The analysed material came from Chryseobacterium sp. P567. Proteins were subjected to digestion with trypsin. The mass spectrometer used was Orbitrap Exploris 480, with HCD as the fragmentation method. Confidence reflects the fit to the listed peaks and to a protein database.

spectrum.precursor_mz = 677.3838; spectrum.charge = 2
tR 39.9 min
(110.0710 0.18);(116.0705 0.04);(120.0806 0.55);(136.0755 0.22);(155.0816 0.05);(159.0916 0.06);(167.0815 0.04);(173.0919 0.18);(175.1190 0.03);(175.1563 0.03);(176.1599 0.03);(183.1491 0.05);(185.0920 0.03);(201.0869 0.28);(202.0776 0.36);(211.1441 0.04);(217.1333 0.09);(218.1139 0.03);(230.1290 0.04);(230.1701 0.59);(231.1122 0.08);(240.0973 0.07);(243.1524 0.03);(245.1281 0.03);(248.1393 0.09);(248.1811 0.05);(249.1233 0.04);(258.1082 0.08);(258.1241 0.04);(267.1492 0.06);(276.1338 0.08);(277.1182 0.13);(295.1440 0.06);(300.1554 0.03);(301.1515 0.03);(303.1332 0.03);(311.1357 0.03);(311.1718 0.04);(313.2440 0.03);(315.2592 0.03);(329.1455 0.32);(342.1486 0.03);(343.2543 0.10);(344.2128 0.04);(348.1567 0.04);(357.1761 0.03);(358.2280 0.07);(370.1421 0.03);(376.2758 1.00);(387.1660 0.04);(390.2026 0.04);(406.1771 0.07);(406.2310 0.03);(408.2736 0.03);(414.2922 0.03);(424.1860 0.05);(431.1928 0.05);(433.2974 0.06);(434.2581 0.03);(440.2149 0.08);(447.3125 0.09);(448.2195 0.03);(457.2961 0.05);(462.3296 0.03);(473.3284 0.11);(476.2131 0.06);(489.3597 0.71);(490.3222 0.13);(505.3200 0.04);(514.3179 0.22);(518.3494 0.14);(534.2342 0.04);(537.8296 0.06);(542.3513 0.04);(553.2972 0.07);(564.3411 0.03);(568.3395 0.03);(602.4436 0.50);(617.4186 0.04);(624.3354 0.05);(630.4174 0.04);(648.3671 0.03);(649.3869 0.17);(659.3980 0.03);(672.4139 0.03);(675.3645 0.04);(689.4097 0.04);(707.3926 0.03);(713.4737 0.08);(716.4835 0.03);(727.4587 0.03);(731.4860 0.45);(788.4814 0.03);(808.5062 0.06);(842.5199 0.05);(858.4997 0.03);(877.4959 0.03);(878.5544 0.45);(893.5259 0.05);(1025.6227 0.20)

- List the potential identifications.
  AEQFFELLK[+229.1629] (confident, 99%)

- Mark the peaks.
    120.0806 imm. F
  173.0919 a2
  201.0869 b2
  230.1701 cleaved tag
  240.0973 int. EQ-H2O
  248.1393 int. QF-CO
  249.1233 int. FE-CO
  258.1082 int. EQ
  267.1492 int. FF-CO
  276.1338 int. QF
  277.1182 int. FE
  295.1440 int. FF
  301.1515 a3
  311.1357 b3-H2O
  329.1455 b3
  376.2758 y1
  390.2026 int. FEL
  406.1771 int. FFE-H2O
  424.1860 int. FFE
  448.2195 a4
  476.2131 b4
  489.3597 y2
  568.3395 y7-H2O++
  602.4436 y3
  713.4737 y4-H2O
  731.4860 y4
  878.5544 y5
  1025.6227 y6